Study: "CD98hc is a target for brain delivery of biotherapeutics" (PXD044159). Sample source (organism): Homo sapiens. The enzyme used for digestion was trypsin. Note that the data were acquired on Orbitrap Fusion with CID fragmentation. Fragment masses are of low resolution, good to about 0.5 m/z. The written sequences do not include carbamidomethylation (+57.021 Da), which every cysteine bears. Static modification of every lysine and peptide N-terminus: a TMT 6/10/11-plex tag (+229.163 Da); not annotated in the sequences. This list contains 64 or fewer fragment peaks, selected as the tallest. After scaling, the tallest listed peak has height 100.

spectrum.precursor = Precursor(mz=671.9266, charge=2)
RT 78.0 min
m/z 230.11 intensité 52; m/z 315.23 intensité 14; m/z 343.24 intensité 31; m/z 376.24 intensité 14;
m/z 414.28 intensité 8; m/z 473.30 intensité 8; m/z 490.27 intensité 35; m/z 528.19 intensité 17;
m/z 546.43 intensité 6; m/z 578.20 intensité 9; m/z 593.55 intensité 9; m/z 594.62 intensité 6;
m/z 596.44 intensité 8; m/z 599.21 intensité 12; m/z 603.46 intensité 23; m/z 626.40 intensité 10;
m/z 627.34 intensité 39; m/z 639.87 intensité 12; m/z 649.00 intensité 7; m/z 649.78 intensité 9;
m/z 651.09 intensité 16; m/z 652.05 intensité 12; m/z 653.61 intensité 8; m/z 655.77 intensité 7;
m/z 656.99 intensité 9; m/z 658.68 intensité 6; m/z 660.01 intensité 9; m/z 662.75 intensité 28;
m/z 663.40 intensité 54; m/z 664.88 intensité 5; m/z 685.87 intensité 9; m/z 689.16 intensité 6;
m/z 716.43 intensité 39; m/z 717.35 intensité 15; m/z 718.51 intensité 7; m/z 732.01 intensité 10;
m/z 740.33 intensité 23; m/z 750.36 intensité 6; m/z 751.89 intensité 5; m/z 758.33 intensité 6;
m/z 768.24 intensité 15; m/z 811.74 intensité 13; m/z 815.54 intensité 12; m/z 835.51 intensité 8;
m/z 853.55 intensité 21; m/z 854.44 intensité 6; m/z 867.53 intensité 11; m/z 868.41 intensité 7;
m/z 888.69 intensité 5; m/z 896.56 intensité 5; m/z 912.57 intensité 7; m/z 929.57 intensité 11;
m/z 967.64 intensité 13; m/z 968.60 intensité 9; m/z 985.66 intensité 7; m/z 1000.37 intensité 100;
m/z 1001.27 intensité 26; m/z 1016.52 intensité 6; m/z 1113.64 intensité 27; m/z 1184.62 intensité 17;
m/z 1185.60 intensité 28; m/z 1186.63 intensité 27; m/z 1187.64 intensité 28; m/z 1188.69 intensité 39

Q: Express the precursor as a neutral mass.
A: A neutral mass of 1341.839 Da follows from (m/z − 1.00728) × 2.

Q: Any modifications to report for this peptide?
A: None.

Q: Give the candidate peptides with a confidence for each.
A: {"PSNVLINK": "99%"}

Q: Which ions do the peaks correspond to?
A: 376.24 -> y1, 414.28 -> b2, 473.30 -> y2-NH3, 490.27 -> y2, 528.19 -> b3, 603.46 -> y3, 627.34 -> b4, 662.75 -> p-H2O++, 716.43 -> y4, 717.35 -> y4 isotope, 740.33 -> b5, 815.54 -> y5, 835.51 -> b6-H2O, 853.55 -> b6, 854.44 -> b6 isotope, 912.57 -> y6-NH3, 929.57 -> y6, 967.64 -> b7, 968.60 -> b7 isotope, 1016.52 -> y7

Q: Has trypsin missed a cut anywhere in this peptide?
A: None were missed.

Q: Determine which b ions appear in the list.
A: b2, b3, b4, b5, b6 and b7.